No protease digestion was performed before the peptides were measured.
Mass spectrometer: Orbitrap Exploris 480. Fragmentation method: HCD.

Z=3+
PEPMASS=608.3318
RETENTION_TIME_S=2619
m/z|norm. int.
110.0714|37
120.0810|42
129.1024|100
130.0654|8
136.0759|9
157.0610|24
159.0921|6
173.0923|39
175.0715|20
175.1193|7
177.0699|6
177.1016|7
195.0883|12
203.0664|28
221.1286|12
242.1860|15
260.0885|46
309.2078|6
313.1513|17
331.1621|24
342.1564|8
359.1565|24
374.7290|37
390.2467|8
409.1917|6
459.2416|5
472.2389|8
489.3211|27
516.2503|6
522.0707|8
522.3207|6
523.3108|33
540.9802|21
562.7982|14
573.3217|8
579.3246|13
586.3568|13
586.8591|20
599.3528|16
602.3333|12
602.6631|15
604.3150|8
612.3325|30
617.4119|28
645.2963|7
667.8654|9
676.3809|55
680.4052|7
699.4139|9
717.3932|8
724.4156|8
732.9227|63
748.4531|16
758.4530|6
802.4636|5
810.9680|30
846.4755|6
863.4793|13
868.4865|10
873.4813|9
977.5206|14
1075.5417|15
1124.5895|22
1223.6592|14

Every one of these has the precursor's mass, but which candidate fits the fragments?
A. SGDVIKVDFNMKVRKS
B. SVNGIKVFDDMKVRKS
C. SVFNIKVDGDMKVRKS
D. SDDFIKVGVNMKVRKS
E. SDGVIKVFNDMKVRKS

The answer is SDGVIKVFNDMKVRKS, option E.

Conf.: 99%
Ion assignments:
* 390.2467 = y3
* 617.4119 = y5
* 309.2078 = y5 2+
* 748.4531 = y6
* 374.7290 = y6 2+
* 863.4793 = y7
* 977.5206 = y8
* 1124.5895 = y9
* 562.7982 = y9 2+
* 1223.6592 = y10
* 612.3325 = y10 2+
* 676.3809 = y11 2+
* 732.9227 = y12 2+
* 810.9680 = y14 2+
* 540.9802 = y14 3+
* 868.4865 = y15 2+
* 579.3246 = y15 3+
* 203.0664 = b2
* 260.0885 = b3
* 359.1565 = b4
* 472.2389 = b5
* 846.4755 = b8
* 1075.5417 = b10
* 667.8654 = y11-NH3 2+
* 724.4156 = y12-NH3 2+
* 175.0715 = a2
* 331.1621 = a4
* 602.3333 = parent-H2O 3+
* 602.6631 = parent-NH3 3+
* 242.1860 = IK internal
* 120.0810 = immonium F